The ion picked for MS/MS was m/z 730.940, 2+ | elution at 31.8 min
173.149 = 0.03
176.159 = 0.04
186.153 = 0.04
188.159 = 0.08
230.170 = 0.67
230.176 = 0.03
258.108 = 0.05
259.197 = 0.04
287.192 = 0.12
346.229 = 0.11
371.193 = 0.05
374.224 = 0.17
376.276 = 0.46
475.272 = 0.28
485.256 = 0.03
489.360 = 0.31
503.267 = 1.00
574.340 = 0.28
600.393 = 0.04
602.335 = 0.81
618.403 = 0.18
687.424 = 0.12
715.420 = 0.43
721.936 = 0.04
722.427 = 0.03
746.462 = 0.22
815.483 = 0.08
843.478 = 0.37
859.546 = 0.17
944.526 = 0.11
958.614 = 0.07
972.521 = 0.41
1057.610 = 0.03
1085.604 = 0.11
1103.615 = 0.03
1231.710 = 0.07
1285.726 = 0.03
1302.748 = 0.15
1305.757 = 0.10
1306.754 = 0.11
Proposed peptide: [TMT6plex]-GSEVIQEIK[TMT6plex], 0.99
PTMs: a TMT 6/10/11-plex tag on the N-terminus and a TMT 6/10/11-plex tag on K9
Calculated monoisotopic mass: 1459.8652 Da
Species: Rattus norvegicus
Peaks accounted for:
* 503.267 = b3+
* 602.335 = b4+
* 230.170 = whole tag
* 376.276 = y1+
* 715.420 = b5+
* 972.521 = b7+
* 843.478 = b6+
* 489.360 = y2+
* 574.340 = a4+
* 475.272 = a3+
* 746.462 = y4+
* 618.403 = y3+
* 859.546 = y5+
* 374.224 = b2+
* 687.424 = a5+
* 287.192 = b1+
* 944.526 = a7+
* 346.229 = a2+
* 1085.604 = b8+
* 815.483 = a6+
* 958.614 = y6+
* 371.193 = int. IQE
* 258.108 = int. QE
* 259.197 = a1+
* 721.936 = prec-H2O++
* 600.393 = y3-H2O+
* 485.256 = b3-H2O+
* 1057.610 = a8+
* 722.427 = prec-NH3++

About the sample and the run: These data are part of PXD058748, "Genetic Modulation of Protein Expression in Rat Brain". Sample origin: Rattus norvegicus. Experimental condition: material: whole brain. Enzyme used for proteolysis: trypsin. Setup: Orbitrap Fusion, HCD.